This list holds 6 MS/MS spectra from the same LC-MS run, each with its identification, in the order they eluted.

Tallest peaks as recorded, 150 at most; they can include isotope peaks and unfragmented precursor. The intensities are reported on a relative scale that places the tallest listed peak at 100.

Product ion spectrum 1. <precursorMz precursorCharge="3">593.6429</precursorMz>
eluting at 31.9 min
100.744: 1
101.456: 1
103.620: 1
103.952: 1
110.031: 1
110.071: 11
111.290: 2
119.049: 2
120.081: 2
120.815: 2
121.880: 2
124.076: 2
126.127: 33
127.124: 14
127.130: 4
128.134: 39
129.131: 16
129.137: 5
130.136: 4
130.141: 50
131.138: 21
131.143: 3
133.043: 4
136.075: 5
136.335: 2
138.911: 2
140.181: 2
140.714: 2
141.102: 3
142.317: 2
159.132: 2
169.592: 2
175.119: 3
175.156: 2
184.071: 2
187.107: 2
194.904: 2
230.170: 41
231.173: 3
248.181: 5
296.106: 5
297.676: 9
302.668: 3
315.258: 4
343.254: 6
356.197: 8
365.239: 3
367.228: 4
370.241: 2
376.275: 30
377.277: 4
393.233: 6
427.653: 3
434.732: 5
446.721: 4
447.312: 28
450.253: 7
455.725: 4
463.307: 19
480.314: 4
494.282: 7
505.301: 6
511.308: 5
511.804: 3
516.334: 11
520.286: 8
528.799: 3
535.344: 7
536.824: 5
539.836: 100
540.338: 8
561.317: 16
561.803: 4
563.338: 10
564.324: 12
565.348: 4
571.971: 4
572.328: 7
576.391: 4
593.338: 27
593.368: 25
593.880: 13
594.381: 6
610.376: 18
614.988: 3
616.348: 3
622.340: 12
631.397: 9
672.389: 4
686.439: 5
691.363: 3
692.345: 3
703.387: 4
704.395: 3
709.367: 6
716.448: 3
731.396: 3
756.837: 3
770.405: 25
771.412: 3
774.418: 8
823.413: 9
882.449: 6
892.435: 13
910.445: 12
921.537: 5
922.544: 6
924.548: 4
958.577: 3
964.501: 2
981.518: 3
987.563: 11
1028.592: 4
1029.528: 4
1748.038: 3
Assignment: (tmt)-YTQSNSVC(cam)YAK(tmt) (prob. 0.99)
Intensity explained: 45%
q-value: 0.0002
Precursor neutral mass: 1777.907 Da
Residues whose order the peaks leave open: none
Assignments:
126.13 tag reporter
127.12 tag reporter
127.13 tag reporter
128.13 tag reporter
129.13 tag reporter
129.14 tag reporter
130.14 tag reporter
130.14 tag reporter
131.14 tag reporter
131.14 tag reporter
133.04 C(cam) immonium
136.08 Y immonium
230.17 intact tag
231.17 intact tag M+1
365.24 a1
376.28 y1
377.28 y1 M+1
393.23 b1
447.31 y2
494.28 b2
610.38 y3
622.34 b3
691.36 b4-H2O
692.35 b4-NH3
709.37 b4
770.41 y4
771.41 y4 M+1
823.41 b5
882.45 a6
892.44 b6-H2O
910.45 b6

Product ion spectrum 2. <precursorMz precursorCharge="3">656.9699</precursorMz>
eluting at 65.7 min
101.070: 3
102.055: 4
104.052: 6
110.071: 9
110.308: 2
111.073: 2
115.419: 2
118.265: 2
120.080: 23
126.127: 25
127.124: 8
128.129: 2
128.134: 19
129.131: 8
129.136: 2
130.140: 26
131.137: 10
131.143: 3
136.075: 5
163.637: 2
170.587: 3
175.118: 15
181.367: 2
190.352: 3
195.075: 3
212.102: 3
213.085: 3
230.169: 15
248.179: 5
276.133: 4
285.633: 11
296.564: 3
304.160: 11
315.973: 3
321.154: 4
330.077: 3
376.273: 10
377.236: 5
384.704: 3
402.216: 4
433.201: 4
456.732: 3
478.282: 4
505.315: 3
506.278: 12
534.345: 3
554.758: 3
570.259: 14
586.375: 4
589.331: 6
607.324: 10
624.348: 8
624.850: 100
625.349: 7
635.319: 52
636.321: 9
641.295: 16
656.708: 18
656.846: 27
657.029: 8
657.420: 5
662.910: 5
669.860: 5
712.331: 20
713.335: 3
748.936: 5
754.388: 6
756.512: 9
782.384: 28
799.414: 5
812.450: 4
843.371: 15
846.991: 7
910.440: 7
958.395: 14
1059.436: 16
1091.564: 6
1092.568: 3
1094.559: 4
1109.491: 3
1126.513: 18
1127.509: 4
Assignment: (tmt)-FEEFQTDMAAHEER (prob. 0.99)
Intensity explained: 60%
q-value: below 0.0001
Precursor neutral mass: 1967.888 Da
Residues whose order the peaks leave open: none
Assignments:
101.07 Q immonium
102.06 E immonium
104.05 M immonium
110.07 H immonium
111.07 H immonium M+1
120.08 F immonium
126.13 tag reporter
127.12 tag reporter
128.13 tag reporter
128.13 tag reporter
129.13 tag reporter
129.14 tag reporter
130.14 tag reporter
131.14 tag reporter
131.14 tag reporter
175.12 y1
230.17 intact tag
276.13 FQ internal
285.63 y4^2
304.16 y2
321.15 y5^2
377.24 b1
433.20 y3
478.28 a2
506.28 b2
570.26 y4
607.32 a3
635.32 b3
636.32 b3 M+1
641.30 y5
712.33 y6
713.34 y6 M+1
754.39 a4
782.38 b4
843.37 y7
910.44 b5
958.40 y8
1059.44 y9
1109.49 b7-NH3
1126.51 b7
1127.51 b7 M+1

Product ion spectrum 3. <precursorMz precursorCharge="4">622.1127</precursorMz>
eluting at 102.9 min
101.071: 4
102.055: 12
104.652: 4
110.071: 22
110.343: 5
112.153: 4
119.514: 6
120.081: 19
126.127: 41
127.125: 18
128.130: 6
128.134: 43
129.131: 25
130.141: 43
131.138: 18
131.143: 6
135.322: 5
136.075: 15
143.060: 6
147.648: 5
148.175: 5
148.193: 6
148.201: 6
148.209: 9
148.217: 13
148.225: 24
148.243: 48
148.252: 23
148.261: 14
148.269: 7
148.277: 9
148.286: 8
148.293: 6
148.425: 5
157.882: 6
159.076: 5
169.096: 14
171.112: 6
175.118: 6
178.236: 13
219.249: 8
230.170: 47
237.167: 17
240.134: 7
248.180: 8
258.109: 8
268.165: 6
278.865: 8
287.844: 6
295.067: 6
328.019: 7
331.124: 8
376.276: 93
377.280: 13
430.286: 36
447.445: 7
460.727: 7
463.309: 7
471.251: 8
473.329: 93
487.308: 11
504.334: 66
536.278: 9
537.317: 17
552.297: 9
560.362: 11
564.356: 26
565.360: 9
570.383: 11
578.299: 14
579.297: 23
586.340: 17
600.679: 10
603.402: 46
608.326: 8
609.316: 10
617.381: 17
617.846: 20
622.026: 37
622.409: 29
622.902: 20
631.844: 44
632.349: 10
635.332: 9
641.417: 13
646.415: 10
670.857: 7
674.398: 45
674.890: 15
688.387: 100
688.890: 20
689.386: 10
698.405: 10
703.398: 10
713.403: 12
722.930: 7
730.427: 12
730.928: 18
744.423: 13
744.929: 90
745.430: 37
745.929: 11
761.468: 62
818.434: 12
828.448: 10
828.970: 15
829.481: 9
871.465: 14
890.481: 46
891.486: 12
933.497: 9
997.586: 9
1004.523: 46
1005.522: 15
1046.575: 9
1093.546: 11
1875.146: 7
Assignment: (tmt)-GLDK(tmt)ETC(cam)LIPAVQEPK(tmt) (prob. 0.90)
Intensity explained: 41%
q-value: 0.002
Precursor neutral mass: 2484.422 Da
Residues whose order the peaks leave open: G1-C7, P10-A11, Q13-E14
Assignments:
101.07 Q immonium
102.06 E immonium
126.13 tag reporter
127.13 tag reporter
128.13 tag reporter
128.13 tag reporter
129.13 tag reporter
130.14 tag reporter
131.14 tag reporter
131.14 tag reporter
230.17 intact tag
237.17 y2^2
268.17 PAV internal
376.28 y1
377.28 y1 M+1
473.33 y2
487.31 a3
631.84 b7^2
632.35 b7^2 M+1
688.39 b8^2
688.89 b8^2 M+1
689.39 b8^2 M+2
713.40 y4-NH3
730.43 y4
744.93 b9^2
745.43 b9^2 M+1
745.93 b9^2 M+2
828.97 b11^2
997.59 y7
1046.58 b15-H2O^2

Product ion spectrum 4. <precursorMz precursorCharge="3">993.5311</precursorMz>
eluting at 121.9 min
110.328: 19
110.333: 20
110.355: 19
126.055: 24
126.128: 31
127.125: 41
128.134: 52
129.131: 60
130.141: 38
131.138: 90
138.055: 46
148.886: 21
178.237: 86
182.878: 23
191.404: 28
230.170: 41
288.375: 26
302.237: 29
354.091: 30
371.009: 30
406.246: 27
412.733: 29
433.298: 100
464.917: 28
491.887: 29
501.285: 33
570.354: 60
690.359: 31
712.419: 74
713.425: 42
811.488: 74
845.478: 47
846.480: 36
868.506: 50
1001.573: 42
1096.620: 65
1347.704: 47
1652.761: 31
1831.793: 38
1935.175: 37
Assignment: (ac)-SK(tmt)GPAVGIDLGTTYSC(cam)VGVFQHGK(tmt) (prob. 0.90)
Intensity explained: 63%
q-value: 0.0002
Precursor neutral mass: 2977.571 Da
Residues whose order the peaks leave open: S1-A5, I8-D9, L10-Y14, S15-V17, G18-V19, F20-Q21, G23-K24
Assignments:
126.13 tag reporter
127.13 tag reporter
128.13 tag reporter
129.13 tag reporter
130.14 tag reporter
131.14 tag reporter
230.17 intact tag
406.25 b6^2
433.30 y2
501.29 y7^2
570.35 y3
712.42 b5
713.43 b5 M+1
811.49 b6
845.48 y5
846.48 y5 M+1
868.51 b7
1001.57 y7
1096.62 b9
1347.70 y10

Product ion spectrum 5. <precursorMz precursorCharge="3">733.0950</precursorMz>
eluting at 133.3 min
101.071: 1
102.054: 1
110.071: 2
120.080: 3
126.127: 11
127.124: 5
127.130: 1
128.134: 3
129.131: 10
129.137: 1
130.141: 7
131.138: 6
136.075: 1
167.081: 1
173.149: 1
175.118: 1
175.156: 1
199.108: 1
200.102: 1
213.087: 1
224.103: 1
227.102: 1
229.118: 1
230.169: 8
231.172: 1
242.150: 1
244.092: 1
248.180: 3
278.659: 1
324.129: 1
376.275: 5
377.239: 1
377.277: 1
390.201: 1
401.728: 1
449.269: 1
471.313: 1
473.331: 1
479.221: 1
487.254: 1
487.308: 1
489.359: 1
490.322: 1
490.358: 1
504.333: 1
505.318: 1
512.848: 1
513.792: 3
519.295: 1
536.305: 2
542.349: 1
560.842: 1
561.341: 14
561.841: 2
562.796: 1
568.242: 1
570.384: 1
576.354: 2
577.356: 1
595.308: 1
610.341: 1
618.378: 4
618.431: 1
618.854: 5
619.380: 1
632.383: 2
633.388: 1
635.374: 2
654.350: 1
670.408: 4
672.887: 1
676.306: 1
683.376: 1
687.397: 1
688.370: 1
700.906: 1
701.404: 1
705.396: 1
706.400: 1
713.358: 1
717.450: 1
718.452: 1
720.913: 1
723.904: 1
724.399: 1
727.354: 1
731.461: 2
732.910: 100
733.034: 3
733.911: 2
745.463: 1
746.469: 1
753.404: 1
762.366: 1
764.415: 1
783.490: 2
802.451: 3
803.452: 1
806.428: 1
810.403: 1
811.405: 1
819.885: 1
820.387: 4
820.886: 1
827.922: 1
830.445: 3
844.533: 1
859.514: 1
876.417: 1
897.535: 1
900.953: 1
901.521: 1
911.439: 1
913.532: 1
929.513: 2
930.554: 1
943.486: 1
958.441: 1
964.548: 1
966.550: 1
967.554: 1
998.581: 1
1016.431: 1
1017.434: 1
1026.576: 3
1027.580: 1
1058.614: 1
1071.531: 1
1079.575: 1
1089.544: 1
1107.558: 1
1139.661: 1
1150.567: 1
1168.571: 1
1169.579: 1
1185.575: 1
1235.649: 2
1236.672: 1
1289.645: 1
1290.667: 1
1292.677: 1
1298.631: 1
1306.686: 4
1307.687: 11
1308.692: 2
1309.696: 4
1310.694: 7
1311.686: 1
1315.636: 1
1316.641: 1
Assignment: (tmt)-LQAQLNELQAQLNQK(tmt) (prob. 0.99)
Intensity explained: 26%
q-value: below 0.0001
Precursor neutral mass: 2196.263 Da
Residues whose order the peaks leave open: L1-Q2
Assignments:
101.07 Q immonium
102.05 E immonium
126.13 tag reporter
127.12 tag reporter
127.13 tag reporter
128.13 tag reporter
129.13 tag reporter
129.14 tag reporter
130.14 tag reporter
131.14 tag reporter
230.17 intact tag
231.17 intact tag M+1
376.28 y1
377.28 y1 M+1
471.31 b2
487.31 y2-NH3
504.33 y2
542.35 b3
618.38 y3
619.38 y3 M+1
670.41 b4
731.46 y4
783.49 b5
859.51 y5
897.54 b6
913.53 y6-NH3
930.55 y6
998.58 a7
1026.58 b7
1027.58 b7 M+1
1058.61 y7
1139.66 b8

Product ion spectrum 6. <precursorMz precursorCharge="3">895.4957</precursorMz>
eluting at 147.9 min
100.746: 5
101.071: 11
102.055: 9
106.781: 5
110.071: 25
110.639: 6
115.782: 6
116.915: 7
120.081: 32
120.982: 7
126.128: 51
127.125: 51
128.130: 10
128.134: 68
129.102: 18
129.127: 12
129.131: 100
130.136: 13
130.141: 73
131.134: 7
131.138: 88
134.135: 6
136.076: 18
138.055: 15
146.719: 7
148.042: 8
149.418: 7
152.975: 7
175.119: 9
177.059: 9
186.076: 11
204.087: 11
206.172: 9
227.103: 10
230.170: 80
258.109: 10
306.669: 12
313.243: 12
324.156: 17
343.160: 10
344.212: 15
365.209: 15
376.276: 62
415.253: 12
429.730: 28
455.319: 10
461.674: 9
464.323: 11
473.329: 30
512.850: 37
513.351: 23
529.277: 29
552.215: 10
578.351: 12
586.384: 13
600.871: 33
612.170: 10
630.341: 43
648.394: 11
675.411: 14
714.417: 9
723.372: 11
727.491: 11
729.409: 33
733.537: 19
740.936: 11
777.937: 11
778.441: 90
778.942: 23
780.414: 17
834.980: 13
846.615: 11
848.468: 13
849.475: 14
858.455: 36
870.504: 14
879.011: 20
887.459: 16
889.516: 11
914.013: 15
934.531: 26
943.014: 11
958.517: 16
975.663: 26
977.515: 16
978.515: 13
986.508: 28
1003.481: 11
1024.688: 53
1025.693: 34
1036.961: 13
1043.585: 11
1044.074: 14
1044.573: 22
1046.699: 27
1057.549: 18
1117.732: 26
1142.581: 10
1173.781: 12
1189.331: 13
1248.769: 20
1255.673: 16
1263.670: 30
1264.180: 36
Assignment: (tmt)-NATNVEQAFMTMAAEIK(tmt)K(tmt) (prob. 0.99)
Intensity explained: 48%
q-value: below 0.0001
Precursor neutral mass: 2683.465 Da
Residues whose order the peaks leave open: T3-N4
Assignments:
101.07 Q immonium
102.06 E immonium
120.08 F immonium
126.13 tag reporter
127.13 tag reporter
128.13 tag reporter
128.13 tag reporter
129.13 tag reporter
129.13 tag reporter
130.14 tag reporter
130.14 tag reporter
131.13 tag reporter
131.14 tag reporter
230.17 intact tag
343.16 NVE internal
344.21 b1
376.28 y1
415.25 b2
630.34 b4
675.41 y8^2
729.41 b5
733.54 y2
740.94 y9^2
846.62 y3
858.46 b6
914.01 y12^2
958.52 a7
975.66 y4
986.51 b7
1046.70 y5
1057.55 b8
1117.73 y6
1248.77 y7

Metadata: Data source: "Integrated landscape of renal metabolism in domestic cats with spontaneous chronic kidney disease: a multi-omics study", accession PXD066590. The sample derives from Felis catus. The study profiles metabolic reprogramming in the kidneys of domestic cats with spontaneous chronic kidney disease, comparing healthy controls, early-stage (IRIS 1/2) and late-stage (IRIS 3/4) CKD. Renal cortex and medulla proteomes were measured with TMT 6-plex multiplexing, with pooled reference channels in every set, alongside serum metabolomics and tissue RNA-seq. The sample: material: kidney medulla. The peptides result from digestion with trypsin. Data acquired on Orbitrap Fusion Lumos.